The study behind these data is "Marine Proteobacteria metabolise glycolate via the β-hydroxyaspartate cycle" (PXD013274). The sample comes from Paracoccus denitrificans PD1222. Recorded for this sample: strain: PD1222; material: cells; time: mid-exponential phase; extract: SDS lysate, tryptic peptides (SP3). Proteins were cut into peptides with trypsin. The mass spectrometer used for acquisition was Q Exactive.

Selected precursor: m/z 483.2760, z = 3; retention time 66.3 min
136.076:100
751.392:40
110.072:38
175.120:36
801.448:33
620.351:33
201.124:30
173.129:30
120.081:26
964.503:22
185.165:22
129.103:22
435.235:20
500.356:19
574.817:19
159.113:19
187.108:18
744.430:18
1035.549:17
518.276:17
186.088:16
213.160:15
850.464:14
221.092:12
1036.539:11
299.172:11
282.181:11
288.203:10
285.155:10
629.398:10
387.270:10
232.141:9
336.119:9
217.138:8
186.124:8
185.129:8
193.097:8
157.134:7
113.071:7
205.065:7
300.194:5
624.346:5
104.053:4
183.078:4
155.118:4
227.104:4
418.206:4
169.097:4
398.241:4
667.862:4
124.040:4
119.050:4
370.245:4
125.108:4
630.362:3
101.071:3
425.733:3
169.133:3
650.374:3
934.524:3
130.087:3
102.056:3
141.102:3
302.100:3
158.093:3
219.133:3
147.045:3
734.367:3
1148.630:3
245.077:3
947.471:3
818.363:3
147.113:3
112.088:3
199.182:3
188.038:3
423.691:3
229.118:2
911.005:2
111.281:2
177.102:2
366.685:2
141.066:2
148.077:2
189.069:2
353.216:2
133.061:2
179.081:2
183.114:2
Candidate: LSVLANVMGKPYR (high, 99%)
Modifications: none; Elemental formula: C65H110N18O17S; Monoisotopic mass: 1446.8017 Da; Bond coverage: 10 of 12; Taxon: Paracoccus denitrificans
Marked peaks:
- 136.076: Y immonium
- 751.392: y6
- 175.120: y1
- 620.351: y5
- 201.124: b2
- 173.129: a2
- 964.503: y8
- 185.165: internal VL-CO
- 435.235: y3
- 574.817: y10²⁺
- 159.113: internal SV-CO
- 187.108: internal SV
- 1035.549: y9
- 518.276: y9²⁺
- 186.088: internal AN
- 213.160: internal VL
- 850.464: y7
- 299.172: internal LAN
- 282.181: b3-H2O
- 285.155: internal ANV
- 186.124: internal GK
- 185.129: internal LA
- 157.134: internal LA-CO
- 300.194: b3
- 624.346: y11²⁺
- 104.053: M immonium
- 418.206: y3-NH3
- 169.097: internal SV-H2O
- 398.241: internal VLAN
- 667.862: y12²⁺
- 425.733: y7²⁺
- 158.093: y1-NH3
- 734.367: y6-NH3
- 1148.630: y10
- 947.471: y8-NH3
- 112.088: R-NH3 immonium
- 189.069: internal MG
- 183.114: b2-H2O